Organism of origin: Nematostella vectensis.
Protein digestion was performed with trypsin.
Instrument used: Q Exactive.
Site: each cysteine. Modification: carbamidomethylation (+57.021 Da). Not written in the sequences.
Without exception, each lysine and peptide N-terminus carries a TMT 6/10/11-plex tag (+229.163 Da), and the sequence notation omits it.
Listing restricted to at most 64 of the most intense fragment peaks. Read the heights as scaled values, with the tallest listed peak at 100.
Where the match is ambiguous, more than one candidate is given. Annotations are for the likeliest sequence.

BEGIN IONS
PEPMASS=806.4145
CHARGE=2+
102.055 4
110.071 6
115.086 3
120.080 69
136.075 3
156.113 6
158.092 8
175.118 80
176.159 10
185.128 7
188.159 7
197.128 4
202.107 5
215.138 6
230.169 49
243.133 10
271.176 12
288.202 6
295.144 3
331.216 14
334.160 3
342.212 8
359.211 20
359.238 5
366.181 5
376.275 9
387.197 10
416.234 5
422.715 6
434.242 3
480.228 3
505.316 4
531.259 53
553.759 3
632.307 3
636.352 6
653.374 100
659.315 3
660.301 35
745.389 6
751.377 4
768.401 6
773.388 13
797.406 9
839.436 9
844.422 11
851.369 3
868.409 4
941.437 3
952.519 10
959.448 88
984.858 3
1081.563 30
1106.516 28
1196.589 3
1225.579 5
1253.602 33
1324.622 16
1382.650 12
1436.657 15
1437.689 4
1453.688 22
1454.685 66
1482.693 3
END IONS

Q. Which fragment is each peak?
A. 102.06: imm. E | 120.08: imm. F | 158.09: y1-17 | 175.12: y1 | 185.13: int. IA | 215.14: int. EI-28 | 230.17: tag ion | 243.13: int. EI | 271.18: y2-17 | 288.20: y2 | 295.14: int. FF | 331.22: a1 | 342.21: y3-17 | 359.21: b1 | 359.24: y3 | 366.18: int. FFA | 416.23: b2 | 531.26: b3 | 632.31: a4 | 636.35: y5-17 | 653.37: y5 | 660.30: b4 | 745.39: a5 | 751.38: y6-17 | 768.40: y6 | 773.39: b5 | 797.41: prec-18^2 | 839.44: y7 | 844.42: b6 | 941.44: b7-18 | 952.52: y8 | 959.45: b7 | 1081.56: y9 | 1106.52: b8 | 1196.59: y10 | 1324.62: b10

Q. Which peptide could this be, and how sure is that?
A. EGDEIADFFAIR (confident, 99%)